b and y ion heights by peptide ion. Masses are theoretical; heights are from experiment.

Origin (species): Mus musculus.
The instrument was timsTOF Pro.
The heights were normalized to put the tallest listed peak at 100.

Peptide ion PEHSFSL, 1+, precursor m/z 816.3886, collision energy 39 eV
364.162: 100 = b3
451.194: 73 = b4
453.234: 49 = y4
590.293: 95 = y5
598.262: 61 = b5
685.294: 31 = b6
719.336: 59 = y6

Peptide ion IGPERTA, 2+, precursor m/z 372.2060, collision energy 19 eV
347.204: 34 = y3
476.246: 40 = y4
553.309: 17 = b5
573.299: 65 = y5
630.321: 100 = y6

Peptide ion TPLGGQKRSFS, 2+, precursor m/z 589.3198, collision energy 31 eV
312.192: 26 = b3
369.213: 31 = b4
426.235: 32 = b5
496.251: 26 = y4
554.293: 14 = b6
624.346: 33 = y5
682.388: 13 = b7
752.405: 16 = y6
809.426: 31 = y7
838.489: 20 = b8
866.448: 100 = y8
925.521: 18 = b9
979.532: 12 = y9
1076.585: 4 = y10

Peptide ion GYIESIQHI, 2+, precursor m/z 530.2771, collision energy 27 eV
334.176: 23 = b3
397.219: 12 = y3
463.219: 17 = b4
510.303: 17 = y4
550.251: 6 = b5
597.336: 55 = y5
726.378: 100 = y6
839.462: 57 = y7

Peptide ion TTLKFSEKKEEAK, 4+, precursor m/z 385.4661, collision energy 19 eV
296.179: 12 = b5(2+)
366.716: 100 = y6(2+)
474.753: 91 = y8(2+)
476.235: 84 = y4
548.288: 98 = y9(2+)
604.330: 36 = y5
612.335: 86 = y10(2+)
732.425: 23 = y6
948.500: 72 = y8

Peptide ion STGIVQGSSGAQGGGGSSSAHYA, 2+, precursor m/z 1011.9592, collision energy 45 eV
359.193: 84 = b4
458.261: 63 = b5
461.214: 89 = y4
586.320: 92 = b6
635.278: 71 = y6
643.341: 73 = b7
730.373: 90 = b8
817.405: 79 = b9
874.427: 74 = b10
893.375: 58 = y10
945.464: 40 = b11
950.396: 32 = y11
1073.522: 100 = b12
1078.455: 77 = y12

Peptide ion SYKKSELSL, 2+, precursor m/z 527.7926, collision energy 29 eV
332.218: 42 = y3
507.293: 25 = b4
548.293: 22 = y5
594.325: 59 = b5
676.388: 48 = y6
723.367: 40 = b6
804.483: 91 = y7
836.451: 100 = b7
923.483: 58 = b8
967.546: 59 = y8

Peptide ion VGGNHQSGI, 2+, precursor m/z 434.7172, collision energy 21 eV
404.214: 62 = y4
465.220: 42 = b5
541.273: 18 = y5
593.279: 32 = b6
655.316: 6 = y6
680.311: 34 = b7
712.337: 18 = y7
737.333: 36 = b8
769.359: 100 = y8

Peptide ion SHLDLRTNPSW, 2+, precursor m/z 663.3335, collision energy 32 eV
338.182: 58 = b3
389.182: 100 = y3
453.209: 75 = b4
760.374: 52 = y6
823.442: 51 = b7
873.458: 45 = y7
937.485: 64 = b8
988.485: 91 = y8
1101.569: 48 = y9

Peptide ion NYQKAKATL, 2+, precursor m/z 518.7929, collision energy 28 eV
304.187: 66 = y3
406.172: 35 = b3
432.282: 50 = y4
503.319: 100 = y5
605.304: 55 = b5
631.414: 48 = y6
733.399: 49 = b6
759.472: 77 = y7
804.436: 31 = b7

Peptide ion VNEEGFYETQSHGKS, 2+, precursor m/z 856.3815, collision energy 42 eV
343.161: 28 = b3
428.225: 62 = y4
472.204: 100 = b4
529.225: 56 = b5
643.316: 41 = y6
676.294: 53 = b6
744.363: 51 = y7
839.357: 24 = b7
873.406: 54 = y8
1036.469: 57 = y9